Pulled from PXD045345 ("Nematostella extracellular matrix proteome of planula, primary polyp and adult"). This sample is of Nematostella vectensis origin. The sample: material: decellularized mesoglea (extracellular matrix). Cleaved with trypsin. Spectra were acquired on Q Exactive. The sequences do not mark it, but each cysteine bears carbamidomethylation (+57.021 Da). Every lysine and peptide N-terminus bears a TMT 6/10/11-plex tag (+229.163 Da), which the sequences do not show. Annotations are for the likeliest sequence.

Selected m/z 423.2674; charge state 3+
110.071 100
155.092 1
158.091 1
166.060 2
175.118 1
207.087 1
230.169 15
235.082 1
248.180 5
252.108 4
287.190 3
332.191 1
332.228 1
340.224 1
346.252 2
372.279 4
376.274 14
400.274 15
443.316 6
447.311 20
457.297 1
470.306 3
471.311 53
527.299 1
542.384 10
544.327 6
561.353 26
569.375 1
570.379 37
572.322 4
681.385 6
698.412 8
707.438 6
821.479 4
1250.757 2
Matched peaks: imm. H at 110.07 | cleaved tag at 230.17 | internal HN at 252.11 | b1+ at 287.19 | a2+ at 372.28 | y1+ at 376.27 | b2+ at 400.27 | a3+ at 443.32 | y2+ at 447.31 | b3+ at 471.31 | a4+ at 542.38 | y3-NH3+ at 544.33 | y3+ at 561.35 | b4+ at 570.38 | y4-NH3+ at 681.39 | y4+ at 698.41 | b5+ at 707.44 | b6+ at 821.48
Likeliest peptide: GLAVHNAK
Probability: 0.99
Modifications: only the fixed ones | Elemental formula: C51[13C]8H100N14[15N]2O14 | Theoretical neutral mass: 1266.7814 Da | Error: -0.8 ppm | Backbone bonds with an ion: 7 of 7 | Protein match: SCP domain-containing protein (NEMVEDRAFT_v1g17980, A7SNJ2) | Observed mass: 1266.780 Da | Residues whose order the peaks leave open: none